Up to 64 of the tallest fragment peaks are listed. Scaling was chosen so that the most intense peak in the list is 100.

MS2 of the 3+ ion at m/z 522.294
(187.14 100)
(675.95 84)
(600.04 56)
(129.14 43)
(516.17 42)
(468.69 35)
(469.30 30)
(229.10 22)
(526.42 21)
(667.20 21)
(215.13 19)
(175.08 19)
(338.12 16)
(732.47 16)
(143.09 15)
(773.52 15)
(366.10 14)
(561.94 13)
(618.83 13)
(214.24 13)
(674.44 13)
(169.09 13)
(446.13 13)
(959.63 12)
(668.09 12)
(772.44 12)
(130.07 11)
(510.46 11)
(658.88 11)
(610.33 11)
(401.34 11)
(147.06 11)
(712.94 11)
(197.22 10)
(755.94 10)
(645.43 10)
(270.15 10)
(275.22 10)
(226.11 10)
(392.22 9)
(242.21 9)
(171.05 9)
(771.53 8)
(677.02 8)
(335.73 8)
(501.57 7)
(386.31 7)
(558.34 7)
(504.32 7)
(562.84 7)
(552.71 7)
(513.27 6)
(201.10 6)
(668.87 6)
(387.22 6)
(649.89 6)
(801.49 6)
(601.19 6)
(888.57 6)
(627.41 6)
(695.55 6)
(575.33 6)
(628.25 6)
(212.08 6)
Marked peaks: 147.06 is y1 +K | 275.22 is y2 +K | 501.57 is y4 +LL | 558.34 is y5 +G | 645.43 is y6 +S | 773.52 is y7 +K | 888.57 is y8 +D | 959.63 is y9 +A | 561.94 is y10++ +Y | 618.83 is y11++ +N | 675.95 is y12++ +N | 732.47 is y13++ +L | 215.13 is b2 +TL | 504.32 is b9++ | 129.14 is y1-H2O | 627.41 is y6-H2O | 197.22 is b2-H2O | 187.14 is a2 | 516.17 is p-H2O+++
Matches:
#1 TLNNYADKSGLLKK: 99%
Modifications: none; Molecular formula: C69H117N19O22; Share of listed intensity explained: 44%; Cleavages seen: 12 of 13; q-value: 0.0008; Neutral mass: 1563.860 Da; Order not shown by the fragments: none

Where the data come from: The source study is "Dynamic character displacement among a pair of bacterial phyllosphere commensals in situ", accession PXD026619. Species listed for the study: Rhizobium sp. Leaf68 and Sphingomonas sp. Leaf257. Proteins were digested with trypsin. The measurements used Orbitrap Fusion as the mass spectrometer and HCD for fragmentation. Fragments were measured at unit resolution, so match them within 0.5 m/z.